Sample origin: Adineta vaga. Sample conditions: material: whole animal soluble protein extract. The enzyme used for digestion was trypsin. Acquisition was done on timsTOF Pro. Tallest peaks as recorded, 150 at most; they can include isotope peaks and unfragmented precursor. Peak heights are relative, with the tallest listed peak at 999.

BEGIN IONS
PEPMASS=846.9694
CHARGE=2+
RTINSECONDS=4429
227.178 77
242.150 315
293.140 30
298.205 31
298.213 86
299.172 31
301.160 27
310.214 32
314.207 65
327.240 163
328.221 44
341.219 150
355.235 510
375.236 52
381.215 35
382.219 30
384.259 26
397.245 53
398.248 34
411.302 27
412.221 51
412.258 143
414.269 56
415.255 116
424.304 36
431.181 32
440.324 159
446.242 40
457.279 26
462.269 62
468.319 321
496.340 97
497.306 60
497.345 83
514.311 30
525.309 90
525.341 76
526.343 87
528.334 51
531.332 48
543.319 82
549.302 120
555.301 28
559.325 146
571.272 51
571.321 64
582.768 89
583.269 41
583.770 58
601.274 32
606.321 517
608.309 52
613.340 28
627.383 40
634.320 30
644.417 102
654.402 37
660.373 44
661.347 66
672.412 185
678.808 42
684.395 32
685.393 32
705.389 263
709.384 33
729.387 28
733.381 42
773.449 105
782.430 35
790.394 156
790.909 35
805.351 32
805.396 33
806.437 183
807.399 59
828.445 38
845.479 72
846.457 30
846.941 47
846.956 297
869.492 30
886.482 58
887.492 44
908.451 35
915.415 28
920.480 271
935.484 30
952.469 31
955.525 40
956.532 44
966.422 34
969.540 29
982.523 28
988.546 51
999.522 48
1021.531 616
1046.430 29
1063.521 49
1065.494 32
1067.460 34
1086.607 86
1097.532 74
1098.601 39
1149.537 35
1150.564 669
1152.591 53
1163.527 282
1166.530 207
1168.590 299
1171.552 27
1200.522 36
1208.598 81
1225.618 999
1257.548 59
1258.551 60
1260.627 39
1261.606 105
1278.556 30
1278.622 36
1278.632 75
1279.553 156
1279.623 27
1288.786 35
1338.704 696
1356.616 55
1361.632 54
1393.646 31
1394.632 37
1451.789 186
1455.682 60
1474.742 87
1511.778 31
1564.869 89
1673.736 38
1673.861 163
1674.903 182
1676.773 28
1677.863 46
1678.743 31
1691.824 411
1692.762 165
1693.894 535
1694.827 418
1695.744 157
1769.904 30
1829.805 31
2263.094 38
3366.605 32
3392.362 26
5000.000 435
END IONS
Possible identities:
* GALILGFTNTVGSSISR (confidence 99%)
Modifications: none
Peak labels:
242.150,b3
298.213,ALI internal
327.240,a4
355.235,b4
375.236,y3
440.324,a5
462.269,y4
468.319,b5
497.345,a6
525.341,b6
549.302,y5
606.321,y6
644.417,a7
654.402,b7-H2O
661.347,y13-NH3++
672.412,b7
705.389,y7
806.437,y8
869.492,b9-H2O
920.480,y9
988.546,b10
1021.531,y10
1168.590,y11
1208.598,y12-NH3
1225.618,y12
1338.704,y13
1451.789,y14
1564.869,y15